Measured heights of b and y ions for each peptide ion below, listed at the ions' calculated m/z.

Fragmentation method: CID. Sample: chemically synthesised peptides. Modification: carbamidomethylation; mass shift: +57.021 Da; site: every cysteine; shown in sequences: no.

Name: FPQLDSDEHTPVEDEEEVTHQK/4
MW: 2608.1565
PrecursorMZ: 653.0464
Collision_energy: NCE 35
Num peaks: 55
206.619 1 y3++
245.128 5 b2
257.143 4 y4++
275.171 7 y2
306.677 3 y5++
371.198 3 y6++
372.172 3 y9+++
373.187 5 b3
412.230 9 y3
435.719 5 y7++
448.209 2 y11+++
480.560 6 y12+++
486.271 5 b4
500.241 9 y8++
513.278 26 y4
514.242 8 y13+++
535.233 18 b9++
557.754 7 y9++
559.929 8 y14+++
585.757 40 b10++
601.298 16 b5
602.943 52 y15+++
612.346 100 y5
622.276 19 y10++
634.283 38 b11++
641.285 30 y16+++
670.296 20 y17+++
683.817 5 b12++
708.638 20 y18+++
720.336 79 y12++
741.389 15 y6
746.333 29 y19+++
770.860 31 y13++
789.019 33 y20+++
803.357 57 b7
805.852 22 b14++
821.370 32 y21+++
821.691 32 b21+++
839.389 13 y14++
870.373 27 b15++
870.432 27 y7
932.400 8 b8
934.895 8 b16++
961.424 2 y16++
999.416 19 b17++
999.474 19 y8
1062.454 5 y18++
1069.458 5 b9
1099.474 1 b19++
1114.501 2 y9
1118.996 1 y19++
1170.506 6 b10
1243.544 2 y10
1366.627 2 b12
1868.782 1 b16

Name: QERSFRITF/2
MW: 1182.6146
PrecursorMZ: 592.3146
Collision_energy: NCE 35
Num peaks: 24
166.086 1 y1
251.124 1 b4++
258.108 2 b2
267.134 17 y2
268.663 1 y4++
342.197 1 y5++
380.218 5 y3
385.713 21 y6++
402.709 50 b6++
414.210 9 b3
459.251 12 b7++
463.764 100 y7++
501.242 51 b4
509.775 65 b8++
528.285 12 y8++
536.319 14 y4
648.310 5 b5
683.388 13 y5
770.420 50 y6
804.411 3 b6
917.495 1 b7
926.521 2 y7
1018.543 3 b8
1055.563 1 y8

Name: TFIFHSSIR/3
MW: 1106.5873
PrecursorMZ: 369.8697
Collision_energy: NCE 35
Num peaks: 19
175.119 2 y1
188.121 1 y3++
249.123 15 b2
288.203 1 y2
300.167 6 y5++
323.671 1 b5++
362.207 1 b3
373.701 1 y6++
375.235 1 y3
410.703 1 b7++
430.243 100 y7++
462.267 3 y4
467.245 1 b8++
503.777 16 y8++
509.276 1 b4
599.326 1 y5
646.335 1 b5
746.394 1 y6
820.399 1 b7

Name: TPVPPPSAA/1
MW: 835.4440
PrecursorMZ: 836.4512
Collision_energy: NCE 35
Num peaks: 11
248.124 1 y3
298.176 1 b3
345.177 3 y4
395.229 1 b4
442.230 15 y5
492.282 1 b5
539.282 100 y6
589.334 1 b6
638.351 10 y7
676.366 2 b7
747.404 6 b8

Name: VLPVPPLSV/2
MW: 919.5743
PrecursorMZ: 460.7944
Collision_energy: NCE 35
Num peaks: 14
205.118 11 y2
213.160 10 b2
310.213 3 b3
318.202 1 y3
409.281 65 b4
415.255 6 y4
506.334 4 b5
512.308 100 y5
603.386 1 b6
611.376 1 y6
708.429 18 y7
716.471 17 b7
803.503 11 b8
821.513 1 y8

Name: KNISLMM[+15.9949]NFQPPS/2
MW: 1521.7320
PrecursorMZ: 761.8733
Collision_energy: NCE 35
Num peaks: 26
243.145 2 b2
300.155 35 y3
344.197 3 b6++
356.229 1 b3
428.214 5 y4
443.261 3 b4
548.270 3 b9++
556.345 9 b5
575.282 2 y5
612.299 8 b10++
660.826 9 b11++
687.386 11 b6
689.325 8 y6
709.352 100 b12++
834.421 3 b7
836.361 4 y7
948.464 5 b8
967.401 5 y8
1080.485 2 y9
1095.533 5 b9
1167.517 4 y10
1223.591 78 b10
1280.601 3 y11
1320.644 1 b11
1394.644 1 y12
1417.697 1 b12

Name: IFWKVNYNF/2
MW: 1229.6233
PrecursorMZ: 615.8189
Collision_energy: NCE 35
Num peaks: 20
261.160 38 b2
280.129 12 y2
288.171 4 b4++
394.726 2 b6++
443.193 12 y3
447.239 15 b3
476.258 6 b7++
485.743 10 y7++
533.279 97 b8++
557.235 18 y4
559.277 26 y8++
575.334 13 b4
656.304 10 y5
674.402 12 b5
784.399 10 y6
788.445 19 b6
951.509 24 b7
970.478 100 y7
1065.552 14 b8
1117.547 3 y8

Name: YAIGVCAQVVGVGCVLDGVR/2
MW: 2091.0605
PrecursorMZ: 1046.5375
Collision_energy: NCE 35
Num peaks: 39
331.209 9 y3
348.192 1 b3
405.213 2 b4
446.236 7 y4
504.282 5 b5
516.269 1 y10++
559.320 9 y5
615.337 4 y12++
658.388 5 y6
664.312 3 b6
679.366 2 y13++
735.349 6 b7
818.419 13 y7
844.435 3 y16++
863.408 15 b8
872.945 5 y17++
875.440 95 y8
962.476 30 b9
974.509 16 y9
1031.530 100 y10
1061.545 18 b10
1118.566 13 b11
1130.599 49 y11
1217.635 35 b12
1229.667 16 y12
1274.656 6 b13
1357.726 9 y13
1428.763 9 y14
1434.687 2 b14
1533.755 4 b15
1588.793 16 y15
1646.839 3 b16
1687.862 1 y16
1744.883 2 y17
1761.866 4 b17
1818.888 1 b18
1857.967 1 y18
1917.956 4 b19
1929.005 1 y19

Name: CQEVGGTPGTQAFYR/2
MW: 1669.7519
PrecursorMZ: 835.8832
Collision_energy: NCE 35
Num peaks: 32
289.096 5 b2
338.182 3 y2
418.139 16 b3
470.238 1 y8++
485.251 5 y3
517.208 16 b4
520.762 1 y9++
549.272 1 y10++
556.288 8 y4
574.229 3 b5
577.783 1 y11++
627.317 1 y12++
631.250 3 b6
684.346 4 y5
691.839 1 y13++
732.298 24 b7
755.868 1 y14++
785.394 2 y6
829.351 1 b8
842.416 3 y7
886.372 1 b9
939.468 100 y8
987.420 1 b10
1040.516 9 y9
1097.537 16 y10
1115.479 2 b11
1154.559 61 y11
1186.516 2 b12
1253.627 14 y12
1333.584 2 b13
1382.670 8 y13
1496.647 2 b14

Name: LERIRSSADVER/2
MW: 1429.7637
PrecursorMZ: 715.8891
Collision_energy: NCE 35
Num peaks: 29
243.134 1 b2
304.162 2 y2
378.230 1 b6++
382.183 2 y7++
399.235 7 b3
403.230 100 y3
421.746 1 b7++
457.264 1 b8++
460.233 1 y8++
512.319 2 b4
514.778 51 b9++
516.775 9 y9++
518.257 6 y4
564.312 3 b10++
589.294 3 y5
594.826 63 y10++
628.833 50 b11++
659.347 4 y11++
668.420 25 b5
676.326 32 y6
755.452 1 b6
763.358 25 y7
842.484 1 b7
913.521 6 b8
919.459 2 y8
1028.548 76 b9
1032.543 6 y9
1127.617 9 b10
1256.659 86 b11

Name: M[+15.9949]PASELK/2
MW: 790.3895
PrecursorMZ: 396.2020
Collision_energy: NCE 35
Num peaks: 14
147.113 19 y1
238.639 1 y4++
245.095 18 b2
260.197 100 y2
274.158 3 y5++
316.133 8 b3
322.684 10 y6++
389.239 1 y3
403.165 1 b4
476.271 22 y4
532.207 69 b5
547.309 39 y5
644.361 43 y6
645.291 35 b6

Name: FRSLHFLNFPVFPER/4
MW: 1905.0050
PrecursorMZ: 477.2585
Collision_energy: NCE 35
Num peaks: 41
175.119 1 y1
201.111 7 y3++
214.455 1 b5+++
252.650 1 b4++
274.645 25 y4++
301.173 1 b7+++
304.162 2 y2
304.177 2 b2
321.180 1 b5++
324.179 1 y5++
339.187 1 b8+++
372.706 9 y6++
388.210 2 b9+++
391.209 1 b3
401.214 53 y3
420.561 70 b10+++
446.240 1 y7++
451.256 1 b7++
468.247 1 y11+++
502.607 17 b12+++
503.261 8 y8++
504.293 1 b4
505.942 1 y12+++
508.277 4 b8++
534.952 1 y13+++
534.958 1 b13+++
548.283 57 y4
577.972 1 b14+++
581.811 36 b9++
586.986 1 y14+++
630.338 3 b10++
633.338 1 y10++
641.352 1 b5
647.351 5 y5
679.872 100 b11++
744.404 1 y6
753.406 11 b12++
788.420 1 b6
866.454 1 b14++
901.504 1 b7
1015.547 1 b8